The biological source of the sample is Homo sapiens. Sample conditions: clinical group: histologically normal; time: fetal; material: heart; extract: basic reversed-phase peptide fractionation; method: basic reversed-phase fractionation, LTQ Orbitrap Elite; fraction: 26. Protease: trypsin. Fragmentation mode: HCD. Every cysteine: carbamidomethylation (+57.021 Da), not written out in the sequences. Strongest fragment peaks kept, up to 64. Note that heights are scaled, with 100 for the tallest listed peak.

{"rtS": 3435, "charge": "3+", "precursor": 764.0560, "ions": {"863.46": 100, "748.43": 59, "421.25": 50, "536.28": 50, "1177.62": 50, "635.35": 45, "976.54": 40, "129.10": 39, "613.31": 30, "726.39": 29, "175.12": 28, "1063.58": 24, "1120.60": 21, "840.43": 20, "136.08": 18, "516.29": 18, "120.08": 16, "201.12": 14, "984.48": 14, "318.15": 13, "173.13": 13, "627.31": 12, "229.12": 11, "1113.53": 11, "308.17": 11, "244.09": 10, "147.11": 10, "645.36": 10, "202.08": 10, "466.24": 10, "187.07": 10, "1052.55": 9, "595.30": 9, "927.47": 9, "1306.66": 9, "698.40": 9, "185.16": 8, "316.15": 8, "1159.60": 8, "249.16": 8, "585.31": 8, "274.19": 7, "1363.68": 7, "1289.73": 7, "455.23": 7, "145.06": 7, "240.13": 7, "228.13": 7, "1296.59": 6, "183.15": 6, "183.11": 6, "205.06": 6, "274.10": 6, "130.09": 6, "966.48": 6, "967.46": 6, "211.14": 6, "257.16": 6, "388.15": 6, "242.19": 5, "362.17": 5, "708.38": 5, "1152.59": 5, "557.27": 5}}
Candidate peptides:
1. IGHGTFLNSGEGGSLDLVDFVR (secure)
Bond coverage: 18 of 21 | From protein: N6-Methyl-AMP deaminase (MAPDA, Q6DHV7) | Location: 230-251 | Taxon: Homo sapiens | Residues the ladder does not order: I1-H3, G4-T5
Peaks accounted for: immonium F = 120.08, int(SG) = 145.06, int(SL-CO) = 173.13, y_1 = 175.12, int(SL-H2O) = 183.11, int(GE) = 187.07, int(SL) = 201.12, int(NS) = 202.08, int(LN) = 228.13, int(LD) = 229.12, int(GEG) = 244.09, y_2-NH3 = 257.16, int(SGE) = 274.10, y_2 = 274.19, b_3 = 308.17, int(SLD) = 316.15, int(VDF) = 362.17, int(NSGE) = 388.15, y_3 = 421.25, b_9-H2O 2+ = 455.23, b_5 = 466.24, y_4 = 536.28, b_11 2+ = 557.27, a_6 = 585.31, b_6-H2O = 595.30, b_6 = 613.31, y_5 = 635.35, a_7 = 698.40, b_7-H2O = 708.38, b_7 = 726.39, y_6 = 748.43, b_8 = 840.43, y_7 = 863.46, b_9 = 927.47, b_10-H2O = 966.48, b_10-NH3 = 967.46, y_8 = 976.54, b_10 = 984.48, y_9 = 1063.58, b_11 = 1113.53, y_10 = 1120.60, y_11-H2O = 1159.60, y_11 = 1177.62, b_14-H2O = 1296.59, y_12 = 1306.66, y_13 = 1363.68